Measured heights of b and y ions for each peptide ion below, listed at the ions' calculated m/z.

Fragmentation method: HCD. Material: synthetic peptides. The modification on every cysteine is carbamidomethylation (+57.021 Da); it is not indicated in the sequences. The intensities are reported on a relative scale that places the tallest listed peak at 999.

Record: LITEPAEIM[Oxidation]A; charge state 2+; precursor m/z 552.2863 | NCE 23
227.175 811 b2
237.090 999 y2
328.223 182 b3
350.174 540 y3
457.266 280 b4
479.217 47 y4
554.318 32 b5
625.356 93 b6
647.307 972 y6
754.398 559 b7
776.349 98 y7
867.482 612 b8
877.397 465 y8
1014.518 61 b9

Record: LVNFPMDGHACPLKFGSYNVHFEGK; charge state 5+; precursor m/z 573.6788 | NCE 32
147.113 251 y1
204.134 384 y2
213.160 647 b2
309.156 114 y5++
327.203 263 b3
333.177 175 y3
358.690 50 y6++
480.245 377 y4
497.243 44 y8++
540.759 96 y9++
569.270 137 y10++
617.304 386 y5
642.804 253 y11++
664.325 85 y17+++
678.990 32 b18+++
683.332 138 y18+++
702.364 81 b6
706.852 243 y12++
716.373 198 y6
721.674 165 y19+++
763.394 70 y13++
765.354 310 y20+++
797.705 999 y21+++
811.920 461 y14++
830.416 163 y7
874.413 47 b8
891.935 61 y15++
892.934 56 b16++
927.454 141 y16++
993.479 86 y8
1024.494 83 y18++
1080.511 98 y9
1082.007 63 y19++
1082.509 187 b10
1137.532 245 y10
1147.528 60 y20++
1284.601 228 y11
1412.696 62 y12

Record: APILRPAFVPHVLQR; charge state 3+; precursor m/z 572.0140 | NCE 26
169.097 56 b2
175.119 51 y1
303.178 17 y2
326.698 72 y5++
360.232 9 b7++
375.224 999 y6++
416.262 112 y3
424.759 41 y7++
433.766 163 b8++
483.300 143 b9++
515.330 239 y4
531.827 36 b10++
551.366 19 b5
600.356 134 b11++
649.890 47 b12++
652.389 165 y5
660.388 17 y11++
716.930 100 y12++
749.442 613 y6
773.472 193 y13++
821.999 53 y14++
866.525 321 b8
965.593 551 b9

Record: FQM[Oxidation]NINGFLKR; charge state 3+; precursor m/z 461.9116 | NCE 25
175.119 89 y1
208.653 14 y3++
276.134 261 b2
282.187 33 y4++
303.214 31 y2
310.698 79 y5++
367.719 86 y6++
416.298 105 y3
423.170 30 b3
424.261 40 y7++
481.283 184 y8++
537.213 78 b4
554.800 999 y9++
563.366 44 y4
618.830 207 y10++
620.388 180 y5
650.297 48 b5
734.431 179 y6
764.340 12 b6
821.361 15 b7
847.515 29 y7
961.558 19 y8

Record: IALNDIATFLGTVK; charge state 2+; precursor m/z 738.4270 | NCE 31
147.113 349 y1
185.128 892 b2
298.213 241 b3
404.250 188 y4
517.334 103 y5
527.282 262 b5
765.451 452 y7
836.488 999 y8
949.572 400 y9
1064.599 302 y10
1178.642 434 y11
1291.726 151 y12

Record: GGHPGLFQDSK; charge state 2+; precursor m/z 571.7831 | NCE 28
147.113 115 y1
234.145 351 y2
252.109 901 b3
349.172 132 y3
446.232 94 y8++
477.230 39 y4
514.762 282 y9++
519.267 64 b6
543.272 67 y10++
624.299 53 y5
666.336 46 b7
737.383 43 y6
794.394 161 b8
794.404 161 y7
891.457 999 y8
909.421 218 b9
996.453 55 b10

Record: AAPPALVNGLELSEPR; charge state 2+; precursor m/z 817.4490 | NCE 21
143.081 2 b2
175.119 1 y1
240.134 10 b3
272.172 18 y2
337.187 3 b4
401.214 8 y3
408.224 5 b5
488.246 7 y4
521.308 19 b6
601.330 6 y5
620.377 20 b7
649.359 1 y12++
697.886 3 y13++
730.373 7 y6
734.420 6 b8
746.412 999 y14++
781.930 7 y15++
791.441 2 b9
843.457 2 y7
900.479 8 y8
904.525 4 b10
1014.521 19 y9
1033.568 3 b11
1113.590 14 y10
1146.652 3 b12
1226.674 6 y11
1233.684 3 b13
1297.711 2 y12
1362.726 4 b14
1394.764 19 y13
1491.817 2 y14

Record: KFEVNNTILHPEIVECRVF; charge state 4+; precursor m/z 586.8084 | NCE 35
166.086 540 y1
265.155 37 y2
276.171 148 b2
291.147 24 y4++
355.668 30 y5++
366.687 71 b6++
405.213 312 b3
417.211 125 b7++
421.256 109 y3
504.282 311 b4
538.289 96 y13+++
574.792 199 y9++
581.286 820 y4
598.825 103 b10++
643.322 223 y10++
647.340 17 y16+++
647.351 17 b11++
694.026 28 b17+++
699.864 115 y11++
710.329 999 y5
711.872 350 b12++
732.367 132 b6
756.406 211 y12++
768.414 152 b13++
806.929 87 y13++
809.397 290 y6
833.415 70 b7
863.951 37 y14++
922.482 117 y7
946.499 31 b8
1051.524 50 y8
1059.583 42 b9
1148.577 592 y9
1196.642 49 b10
1285.636 20 y10

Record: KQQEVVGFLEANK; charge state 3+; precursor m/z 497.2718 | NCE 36
131.081 7 y2++
147.113 194 y1
257.161 173 b2
257.635 93 b4++
261.156 621 y2
287.663 46 y5++
307.169 32 b5++
332.193 667 y3
385.214 182 b7++
385.219 182 b3
461.235 749 y4
514.262 861 b4
574.320 736 y5
613.330 999 b5
615.330 68 b11++
712.399 73 b6
721.388 176 y6
769.420 230 b7
778.409 801 y7
877.478 139 y8
916.489 77 b8

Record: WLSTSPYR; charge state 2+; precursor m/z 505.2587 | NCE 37
175.119 183 y1
300.171 49 b2
338.182 18 y2
387.203 19 b3
435.235 159 y3
522.267 154 y4
623.315 173 y5
710.347 999 y6
823.431 359 y7

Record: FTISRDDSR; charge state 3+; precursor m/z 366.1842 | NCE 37
175.119 197 y1
249.123 17 b2
262.151 999 y2
324.657 10 y5++
368.173 64 y6++
377.178 83 y3
424.715 81 y7++
475.239 63 y8++
492.205 72 y4
735.338 4 y6

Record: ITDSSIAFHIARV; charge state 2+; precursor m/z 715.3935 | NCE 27
215.139 292 b2
274.187 94 y2
330.166 130 b3
345.224 265 y3
417.198 140 b4
458.309 196 y4
463.782 65 y8++
504.230 138 b5
550.814 331 y10++
595.367 464 y5
608.328 438 y11++
617.314 107 b6
656.854 264 b12++
658.852 702 y12++
688.351 123 b7
742.436 589 y6
813.473 999 y7
926.557 378 y8
972.479 91 b9
1013.589 245 y9
1085.563 100 b10
1100.621 167 y10
1156.600 76 b11
1215.648 552 y11
1316.696 82 y12